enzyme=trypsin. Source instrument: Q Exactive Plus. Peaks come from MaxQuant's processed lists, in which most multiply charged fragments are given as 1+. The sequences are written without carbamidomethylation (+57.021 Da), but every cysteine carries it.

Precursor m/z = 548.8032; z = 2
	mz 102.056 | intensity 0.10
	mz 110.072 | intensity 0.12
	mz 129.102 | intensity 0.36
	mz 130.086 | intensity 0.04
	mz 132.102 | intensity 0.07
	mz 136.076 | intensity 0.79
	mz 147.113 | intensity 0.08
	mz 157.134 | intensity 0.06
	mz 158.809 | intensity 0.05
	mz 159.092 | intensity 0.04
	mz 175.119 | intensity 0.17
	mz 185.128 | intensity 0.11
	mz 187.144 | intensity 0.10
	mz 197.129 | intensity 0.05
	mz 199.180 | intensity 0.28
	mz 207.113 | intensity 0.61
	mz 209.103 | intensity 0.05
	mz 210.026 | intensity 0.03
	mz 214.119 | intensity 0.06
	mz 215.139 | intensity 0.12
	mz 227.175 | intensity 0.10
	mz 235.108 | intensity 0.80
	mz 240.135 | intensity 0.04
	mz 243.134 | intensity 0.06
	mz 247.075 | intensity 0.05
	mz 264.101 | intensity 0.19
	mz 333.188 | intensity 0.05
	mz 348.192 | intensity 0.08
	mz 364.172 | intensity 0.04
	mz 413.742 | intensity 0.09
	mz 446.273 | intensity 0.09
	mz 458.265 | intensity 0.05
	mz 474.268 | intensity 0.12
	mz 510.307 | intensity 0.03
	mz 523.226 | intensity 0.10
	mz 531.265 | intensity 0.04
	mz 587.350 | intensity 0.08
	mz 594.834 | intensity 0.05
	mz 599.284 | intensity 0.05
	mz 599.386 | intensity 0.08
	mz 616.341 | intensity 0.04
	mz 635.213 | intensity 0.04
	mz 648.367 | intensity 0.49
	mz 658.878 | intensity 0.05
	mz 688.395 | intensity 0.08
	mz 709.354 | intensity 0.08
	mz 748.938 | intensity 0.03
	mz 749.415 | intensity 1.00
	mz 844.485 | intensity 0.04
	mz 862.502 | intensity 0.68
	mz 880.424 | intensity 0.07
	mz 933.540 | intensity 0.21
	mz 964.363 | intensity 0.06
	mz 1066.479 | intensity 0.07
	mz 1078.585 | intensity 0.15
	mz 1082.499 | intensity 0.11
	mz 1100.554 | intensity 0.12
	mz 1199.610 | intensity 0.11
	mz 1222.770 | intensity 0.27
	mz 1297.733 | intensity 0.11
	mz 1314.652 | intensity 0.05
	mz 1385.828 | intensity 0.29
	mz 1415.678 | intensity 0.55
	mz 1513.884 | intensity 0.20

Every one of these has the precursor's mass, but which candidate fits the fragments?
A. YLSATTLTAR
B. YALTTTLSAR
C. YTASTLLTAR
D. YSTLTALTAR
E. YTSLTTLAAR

YALTTTLSAR, listed as B. Tally of matched b and y ions: 2 for A, 9 for B, 2 for C, 2 for D and 2 for E.

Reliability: 99%
Ions assigned:
- y7+, 749.415
- b2+, 235.108
- imm(Y), 136.076
- y8+, 862.502
- a2+, 207.113
- y6+, 648.367
- y9+, 933.540
- y1+, 175.119
- internal LT, 215.139
- internal AL, 185.128
- internal LT-CO, 187.144
- y4+, 446.273
- b3+, 348.192
- internal AL-CO, 157.134
- internal LT-H2O, 197.129
- y3+, 333.188
- y9-H2O++, 458.265
- y8-H2O+, 844.485